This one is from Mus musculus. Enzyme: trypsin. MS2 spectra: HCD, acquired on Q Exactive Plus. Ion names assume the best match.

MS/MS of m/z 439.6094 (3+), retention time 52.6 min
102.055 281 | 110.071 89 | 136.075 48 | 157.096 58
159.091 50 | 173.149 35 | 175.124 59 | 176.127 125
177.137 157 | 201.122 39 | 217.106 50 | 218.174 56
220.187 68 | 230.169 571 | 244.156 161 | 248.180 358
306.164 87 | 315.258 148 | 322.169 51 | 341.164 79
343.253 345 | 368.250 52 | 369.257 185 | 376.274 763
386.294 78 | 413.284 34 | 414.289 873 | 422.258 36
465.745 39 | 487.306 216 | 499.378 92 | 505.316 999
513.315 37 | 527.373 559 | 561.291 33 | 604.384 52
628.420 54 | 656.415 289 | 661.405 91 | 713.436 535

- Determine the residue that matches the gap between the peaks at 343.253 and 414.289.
  A residue mass of 71.037, that of alanine (A), matches the observed gap of 71.036.

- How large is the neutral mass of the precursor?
  Mass (neutral) 1315.806 Da, computed as (m/z − 1.00728) × 3.

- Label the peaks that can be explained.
  y1 +K[TMT6plex] 376.274, y2 +E 505.316, y3 +V 604.384, y4 +G 661.405, b1 +[TMT6plex]-L 343.253, b2 +A 414.289, b3 +L 527.373, b4 +E 656.415, b5 +G 713.436, y2-H2O 487.306, y2-H2O²⁺ 244.156, a1 315.258, a2 386.294, a3 499.378, a4 628.420, GV internal 157.096, immonium E 102.055, whole tag 230.169

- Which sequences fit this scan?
  [TMT6plex]-LALEGVEK[TMT6plex] 99%